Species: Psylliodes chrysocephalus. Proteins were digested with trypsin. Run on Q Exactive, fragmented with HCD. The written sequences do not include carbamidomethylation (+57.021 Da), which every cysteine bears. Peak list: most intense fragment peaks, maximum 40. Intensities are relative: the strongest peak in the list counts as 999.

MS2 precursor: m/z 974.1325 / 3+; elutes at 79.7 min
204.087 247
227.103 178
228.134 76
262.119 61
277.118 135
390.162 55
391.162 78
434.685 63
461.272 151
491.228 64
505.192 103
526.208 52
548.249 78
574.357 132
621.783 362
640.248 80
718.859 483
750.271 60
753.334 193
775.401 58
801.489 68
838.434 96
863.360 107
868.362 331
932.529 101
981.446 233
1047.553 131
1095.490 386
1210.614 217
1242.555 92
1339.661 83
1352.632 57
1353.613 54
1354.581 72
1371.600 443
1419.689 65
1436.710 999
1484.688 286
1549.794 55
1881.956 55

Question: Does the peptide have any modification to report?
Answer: No reportable modification.

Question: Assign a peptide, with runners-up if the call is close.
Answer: HMEQNLDLNFEIPEYDMNILSNLK, 99%

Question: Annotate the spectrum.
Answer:
* 1436.710 = y12
* 718.859 = y12(2+)
* 1371.600 = b11
* 1095.490 = b9
* 621.783 = b10(2+)
* 868.362 = b7
* 1484.688 = b12
* 981.446 = b8
* 1210.614 = y10
* 753.334 = b6
* 227.103 = internal-PE
* 461.272 = y4
* 277.118 = internal-FE
* 574.357 = y5
* 1047.553 = y9
* 505.192 = internal-PEYD
* 932.529 = y8
* 1242.555 = b10
* 1339.661 = y11
* 640.248 = b5
* 391.162 = internal-NFE
* 548.249 = b9(2+)
* 228.134 = internal-NL
* 1354.581 = b11-NH3
* 801.489 = y7
* 1419.689 = y12-NH3
* 491.228 = b8(2+)
* 434.685 = b7(2+)
* 262.119 = internal-NF
* 775.401 = y13(2+)
* 1549.794 = y13
* 526.208 = b4

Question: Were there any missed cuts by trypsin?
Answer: No site was missed.

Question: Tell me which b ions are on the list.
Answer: b4, b5, b6, b7, b8, b9, b10, b11 and b12.

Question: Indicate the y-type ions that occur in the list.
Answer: y4, y5, y7, y8, y9, y10, y11, y12 and y13.